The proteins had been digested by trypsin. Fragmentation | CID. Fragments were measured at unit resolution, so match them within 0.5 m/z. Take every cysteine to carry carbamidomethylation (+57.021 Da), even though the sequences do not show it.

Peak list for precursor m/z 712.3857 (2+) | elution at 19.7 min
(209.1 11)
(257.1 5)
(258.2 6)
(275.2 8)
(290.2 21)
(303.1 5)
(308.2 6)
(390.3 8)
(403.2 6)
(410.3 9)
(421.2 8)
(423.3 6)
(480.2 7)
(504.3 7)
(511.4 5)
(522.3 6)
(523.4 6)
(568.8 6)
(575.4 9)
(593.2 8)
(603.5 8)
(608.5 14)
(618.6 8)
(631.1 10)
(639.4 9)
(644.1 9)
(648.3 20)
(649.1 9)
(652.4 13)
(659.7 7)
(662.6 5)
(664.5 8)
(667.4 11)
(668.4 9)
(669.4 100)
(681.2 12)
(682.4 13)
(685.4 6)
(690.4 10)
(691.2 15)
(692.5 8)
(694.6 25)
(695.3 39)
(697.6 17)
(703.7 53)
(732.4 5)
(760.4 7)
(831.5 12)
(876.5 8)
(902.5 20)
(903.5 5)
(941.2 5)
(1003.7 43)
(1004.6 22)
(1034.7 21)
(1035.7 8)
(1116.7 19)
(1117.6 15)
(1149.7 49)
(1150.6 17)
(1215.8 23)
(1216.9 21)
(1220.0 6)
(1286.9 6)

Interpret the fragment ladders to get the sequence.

The precursor ion (m/z 712.3857, charge 2+) has a neutral mass of 1422.757 Da.

The y series is read from the C-terminus and starts from water plus a proton (19.018):
y2 275.2: +256.2 = perhaps K/Q + K/Q
y3 390.3: +115.1 = D
y ion 732.4: +342.1 = a gap that fits R + W (order open)
y ion 831.5: +99.1 = V
y ion 902.5: +71.0 = A
y ion 1003.7: +101.2 = T
y ion 1116.7: +113.0 = L/I
y ion 1215.8: +99.1 = V
y ion 1286.9: +71.1 = A
From the final y ion to the whole peptide (MH+): 136.9 = H

We read the b series from the N-terminus, starting from a proton (1.007):
b2 209.1: +208.1 = a gap that fits A + H (order open)
b3 308.2: +99.1 = V
b4 421.2: +113.0 = L/I
b5 522.3: +101.1 = T
b ion 1034.7: +512.4 = an open gap
b ion 1149.7: +115.0 = D
From the last b ion to the whole peptide (MH+ - H2O): 256.1 = perhaps K/Q + K/Q

That gives HAVLTAV<342.1>D<256.2>; these steps do not settle the rest. L = Leu or Ile.

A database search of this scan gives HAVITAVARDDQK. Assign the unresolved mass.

- ARD: calculated 342.165, observed 342.1
- QK: calculated 256.154, observed 256.2
Total: 1422.758 Da calculated, 1422.757 Da from the precursor.

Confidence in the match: near certain, 99%
Peak assignments: y2+ +QK 275.2, y3+ +D 390.3, y6+ +ARD 732.4, y7+ +V 831.5, y8+ +A 902.5, y9+ +T 1003.7, y10+ +I 1116.7, y11+ +V 1215.8, y11++ 608.5, y12+ +A 1286.9, y12++ 644.1, b2+ +HA 209.1, b3+ +V 308.2, b4+ +I 421.2, b5+ +T 522.3, b10+ 1034.7, b11+ +D 1149.7, b12++ +Q 639.4, y2-H2O+ 257.1, y2-NH3+ 258.2, b3-H2O+ 290.2, b4-H2O+ 403.2, b5-H2O+ 504.3, b6-H2O+ 575.4, a7+ 664.5, parent-H2O++ 703.7, y8+ 13C 903.5, y9+ 13C 1004.6, b10+ 13C 1035.7, y10+ 13C 1117.6, b11+ 13C 1150.6, y11+ 13C 1216.9